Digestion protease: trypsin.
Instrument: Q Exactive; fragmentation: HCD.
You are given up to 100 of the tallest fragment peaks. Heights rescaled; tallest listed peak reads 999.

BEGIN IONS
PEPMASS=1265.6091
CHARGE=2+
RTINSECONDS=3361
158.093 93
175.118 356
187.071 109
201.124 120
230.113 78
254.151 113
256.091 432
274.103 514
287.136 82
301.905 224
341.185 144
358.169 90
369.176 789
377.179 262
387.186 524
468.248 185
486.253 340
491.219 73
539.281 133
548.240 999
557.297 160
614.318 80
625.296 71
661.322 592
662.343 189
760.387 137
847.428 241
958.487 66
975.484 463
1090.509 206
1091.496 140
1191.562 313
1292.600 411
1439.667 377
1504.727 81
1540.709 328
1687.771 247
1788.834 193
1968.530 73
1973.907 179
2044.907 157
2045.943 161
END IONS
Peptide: DASLVAGQTFTFTTDQSVIGNSDR
Match confidence: firm, 99%
Modified residues: none
Molecular formula: C107H168N30O41
Monoisotopic mass: 2529.1983 Da
Explained intensity: 87%
Backbone bonds with an ion: 21 of 23
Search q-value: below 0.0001
Neutral mass: 2529.204 Da
Fragment annotation: y1-NH3 158.093; y1 175.118; b2 187.071; int. SL 201.124; int. QT 230.113; b3-H2O 256.091; b3 274.103; int. GQT 287.136; int. AGQT 358.169; b4-H2O 369.176; y3 377.179; b4 387.186; b5-H2O 468.248; b5 486.253; y4 491.219; b6-H2O 539.281; y5 548.240; b6 557.297; b7 614.318; y6 661.322; y7 760.387; y8 847.428; y9 975.484; y10 1090.509; y11 1191.562; y12 1292.600; y13 1439.667; y14 1540.709; y15 1687.771; y16 1788.834; y18 1973.907